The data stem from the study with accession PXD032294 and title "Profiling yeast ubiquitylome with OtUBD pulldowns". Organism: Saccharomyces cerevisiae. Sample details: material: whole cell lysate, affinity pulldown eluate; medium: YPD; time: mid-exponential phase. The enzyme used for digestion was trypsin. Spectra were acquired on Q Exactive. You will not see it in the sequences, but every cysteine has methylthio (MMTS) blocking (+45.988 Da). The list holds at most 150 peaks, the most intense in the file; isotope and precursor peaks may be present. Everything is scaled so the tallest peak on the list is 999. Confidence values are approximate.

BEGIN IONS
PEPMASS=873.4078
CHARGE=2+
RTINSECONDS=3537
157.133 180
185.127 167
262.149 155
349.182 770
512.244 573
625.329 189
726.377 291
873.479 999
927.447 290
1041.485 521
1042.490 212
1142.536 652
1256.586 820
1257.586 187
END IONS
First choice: ALSAM[Oxidation]NTNSNTLYSSR (99%)
Elemental formula: C70H116N22O28S | Mass error: -2.3 ppm | Intensity explained: 83% | Bonds covered: 10 of 15 | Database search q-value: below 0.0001 | Protein match: Protein IFH1 (IFH1, P39520) | Location: 181-196 | Stretches of unproven order: A1-L2, S3-M5, S9-N10, S15-R16
Annotation:
262.149	y2
349.182	y3
512.244	y4
625.329	y5
726.377	y6
927.447	y8
1041.485	y9
1142.536	y10
1256.586	y11
185.127	b2
157.133	a2
1042.490	y9 isotope
1257.586	y11 isotope